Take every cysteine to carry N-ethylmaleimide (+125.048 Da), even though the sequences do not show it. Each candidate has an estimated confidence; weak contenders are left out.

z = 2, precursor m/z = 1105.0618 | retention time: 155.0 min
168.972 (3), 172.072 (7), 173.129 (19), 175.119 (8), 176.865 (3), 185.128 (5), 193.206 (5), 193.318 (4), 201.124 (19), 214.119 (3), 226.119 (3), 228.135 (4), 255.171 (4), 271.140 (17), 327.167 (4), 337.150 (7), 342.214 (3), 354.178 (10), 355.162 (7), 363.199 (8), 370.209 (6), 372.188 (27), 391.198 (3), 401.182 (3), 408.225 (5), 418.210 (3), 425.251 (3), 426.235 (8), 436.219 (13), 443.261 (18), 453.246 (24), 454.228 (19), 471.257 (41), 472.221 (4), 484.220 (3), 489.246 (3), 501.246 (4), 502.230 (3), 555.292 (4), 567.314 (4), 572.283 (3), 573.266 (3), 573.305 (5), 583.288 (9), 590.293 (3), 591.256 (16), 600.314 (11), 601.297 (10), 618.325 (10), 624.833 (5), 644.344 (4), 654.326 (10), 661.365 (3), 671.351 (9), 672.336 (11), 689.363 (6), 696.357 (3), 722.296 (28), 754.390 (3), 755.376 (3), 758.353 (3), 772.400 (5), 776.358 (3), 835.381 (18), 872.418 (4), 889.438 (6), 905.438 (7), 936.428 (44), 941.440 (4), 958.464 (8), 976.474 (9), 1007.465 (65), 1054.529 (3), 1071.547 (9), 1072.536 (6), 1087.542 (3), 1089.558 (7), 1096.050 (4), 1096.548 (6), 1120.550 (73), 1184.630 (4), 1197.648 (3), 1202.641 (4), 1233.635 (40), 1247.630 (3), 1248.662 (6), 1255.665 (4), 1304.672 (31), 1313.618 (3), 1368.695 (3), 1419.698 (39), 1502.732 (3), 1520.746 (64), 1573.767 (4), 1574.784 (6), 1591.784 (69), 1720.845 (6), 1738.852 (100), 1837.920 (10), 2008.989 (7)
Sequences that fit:
* TVGNVFATDAILATIMCSTR, probability 99%
Modified residues: only the fixed ones
Monoisotopic mass: 2208.0919 Da
Matched intensity: 83%
Protein: Eukaryotic translation initiation factor 3 subunit D-1 (eIF3d1, Q9VCK0)
Location: 247-266
Taxon: Drosophila melanogaster
Annotation: 172.072 = internal-GN; 173.129 = a2; 175.119 = y1; 185.128 = internal-AI; 201.124 = b2; 214.119 = internal-NV; 271.140 = internal-VGN; 354.178 = b4-H2O; 355.162 = b4-NH3; 363.199 = y3; 370.209 = internal-VGNV; 372.188 = b4; 418.210 = internal-GNVF; 443.261 = a5; 453.246 = b5-H2O; 454.228 = b5-NH3; 471.257 = b5; 591.256 = y4; 600.314 = b6-H2O; 601.297 = b6-NH3; 618.325 = b6; 661.365 = a7; 671.351 = b7-H2O; 672.336 = b7-NH3; 689.363 = b7; 722.296 = y5; 772.400 = b8-H2O; 835.381 = y6; 905.438 = b9; 936.428 = y7; 958.464 = b10-H2O; 976.474 = b10; 1007.465 = y8; 1054.529 = y19 2+; 1071.547 = b11-H2O; 1072.536 = b11-NH3; 1089.558 = b11; 1096.050 = precursor-H2O 2+; 1096.548 = precursor-NH3 2+; 1120.550 = y9; 1184.630 = b12-H2O; 1202.641 = b12; 1233.635 = y10; 1255.665 = b13-H2O; 1304.672 = y11; 1419.698 = y12; 1502.732 = y13-H2O; 1520.746 = y13; 1573.767 = y14-H2O; 1591.784 = y14; 1720.845 = y15-H2O; 1738.852 = y15; 1837.920 = y16; 2008.989 = y18

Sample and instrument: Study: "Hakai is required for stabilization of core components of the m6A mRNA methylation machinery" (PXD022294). The material is from Drosophila melanogaster. Recorded for this sample: strain: S2R+; material: cells; silac mix: Hakai knockdown (heavy) vs lacZ control knockdown (light), forward. The enzyme used for digestion was trypsin. Spectra were acquired by HCD fragmentation; the instrument was Q Exactive Plus.